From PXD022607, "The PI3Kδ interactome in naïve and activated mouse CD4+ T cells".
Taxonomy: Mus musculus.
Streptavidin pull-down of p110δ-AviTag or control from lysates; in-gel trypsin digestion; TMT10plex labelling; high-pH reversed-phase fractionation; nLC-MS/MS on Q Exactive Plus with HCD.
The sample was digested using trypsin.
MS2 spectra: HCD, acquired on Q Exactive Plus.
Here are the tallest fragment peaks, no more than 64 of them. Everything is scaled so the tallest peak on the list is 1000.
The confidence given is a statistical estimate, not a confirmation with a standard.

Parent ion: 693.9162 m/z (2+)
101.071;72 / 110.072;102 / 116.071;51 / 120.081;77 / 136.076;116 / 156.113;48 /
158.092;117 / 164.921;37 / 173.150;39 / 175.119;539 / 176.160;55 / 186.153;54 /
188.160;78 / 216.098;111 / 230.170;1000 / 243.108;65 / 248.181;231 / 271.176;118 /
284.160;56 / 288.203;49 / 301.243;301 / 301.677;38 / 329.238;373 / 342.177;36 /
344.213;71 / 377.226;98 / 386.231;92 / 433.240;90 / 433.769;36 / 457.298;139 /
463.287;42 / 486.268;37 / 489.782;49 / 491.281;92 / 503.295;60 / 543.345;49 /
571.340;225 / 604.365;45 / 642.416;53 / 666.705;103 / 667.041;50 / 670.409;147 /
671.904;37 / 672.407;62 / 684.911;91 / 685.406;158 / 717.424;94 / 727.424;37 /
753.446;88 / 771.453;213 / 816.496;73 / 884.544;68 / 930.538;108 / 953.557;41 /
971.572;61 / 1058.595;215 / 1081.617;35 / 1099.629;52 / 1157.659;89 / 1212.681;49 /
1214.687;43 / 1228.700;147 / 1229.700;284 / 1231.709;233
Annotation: 101.071 (Imm-Q); 158.092 (y(1)-NH3); 175.119 (y(1)); 216.098 (int. SQ); 230.170 (cleaved tag); 243.108 (int. QN); 271.176 (y(2)-NH3); 288.203 (y(2)); 301.243 (a(1)); 329.238 (b(1)); 342.177 (int. QNV); 457.298 (b(2)); 486.268 (y(4)-NH3); 503.295 (y(4)); 543.345 (a(3)); 571.340 (b(3)); 642.416 (a(4)); 670.409 (b(4)); 684.911 (precursor-H2O^2); 685.406 (precursor-NH3^2); 717.424 (y(6)); 753.446 (b(5)-H2O); 771.453 (b(5)); 816.496 (y(7)); 884.544 (b(6)); 930.538 (y(8)); 953.557 (b(7)-H2O); 971.572 (b(7)); 1058.595 (y(9)); 1081.617 (b(8)-H2O); 1099.629 (b(8))
Putative peptide: [+229.1629]-VQNVTISQIR
Confidence: 99%
Backbone bonds with an ion: 9 of 9; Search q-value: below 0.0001; Protein: Cytosolic endo-beta-N-acetylglucosaminidase (Engase, Q8BX80); Protein positions: 610-619; Protein's organism: Mus musculus